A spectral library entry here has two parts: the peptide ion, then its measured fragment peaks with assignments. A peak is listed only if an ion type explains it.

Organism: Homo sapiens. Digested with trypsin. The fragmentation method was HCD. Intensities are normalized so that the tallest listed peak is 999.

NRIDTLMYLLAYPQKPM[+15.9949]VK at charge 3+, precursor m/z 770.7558
215.140 36 TL internal
226.120 156 PQ internal
227.177 42 LL internal
354.214 230 PQK internal
390.246 78 y7-64(2+)
422.241 202 y7(2+)
426.272 198 y4-64
472.263 58 y4-18
490.271 459 y4
499.263 59 b4
504.256 318 b8(2+)
552.288 56 b9-17(2+)
560.798 315 b9(2+)
595.838 62 y10(2+)
617.339 81 b10(2+)
618.366 152 y5
713.395 299 b6
749.420 104 precursor-64(3+)
779.480 414 y7-64
843.479 999 y7
844.449 896 b7
942.544 100 y8-64
1006.546 286 y8
1007.505 929 b8
1077.581 242 y9
1120.582 746 b9
1190.659 185 y10
1233.657 68 b10
1304.703 352 b11
Est. probability: 99%

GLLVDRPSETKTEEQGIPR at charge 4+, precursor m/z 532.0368
102.055 62 E immonium
143.117 995 a2
171.112 345 b2
175.118 116 y1
185.164 146 LV-28 internal
199.179 158 LL-28 internal
213.158 50 LV internal
227.174 44 LL internal
272.170 149 y2
284.195 106 b3
442.275 97 y4
543.280 65 y14(3+)
570.334 73 y5
579.806 53 y10(2+)
581.624 346 y15(3+)
614.647 774 y16(3+)
652.341 999 y17(3+)
699.375 84 y6
828.417 72 y7
929.466 88 y8
Est. probability: 99%

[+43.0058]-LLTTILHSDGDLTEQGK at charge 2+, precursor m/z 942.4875
101.071 100 Q immonium
110.072 369 H immonium
129.102 947 a1
130.086 167 y1-17
147.113 193 y1
157.097 688 b1
185.092 211 TT-18 internal
186.124 132 y2-18
187.144 82 LT-28 internal
199.181 151 IL-28 internal
203.103 78 TT internal
204.134 680 y2
215.139 135 LT internal
223.156 85 LH-28 internal
225.098 94 HS internal
227.175 156 IL internal
251.150 191 LH internal
270.182 843 b2
298.177 366 LTT-18 internal
314.183 345 y3-18
315.167 604 y3-17
316.187 87 LTT internal
328.223 93 TIL internal
332.193 436 y3
340.126 89 HSD internal
353.219 538 b3-18
371.229 205 b3
429.271 105 LTTI internal
443.225 181 y4-18
454.267 999 b4-18
461.236 232 y4
472.278 113 b4
562.284 274 y5
567.351 539 b5-18
585.361 88 b5
675.368 283 y6
835.503 77 b7
847.417 288 y8
962.442 185 y9
1049.476 462 y10
1168.526 115 y11-18
1186.535 437 y11
1209.613 123 b11
1299.619 166 y12
Est. probability: 99%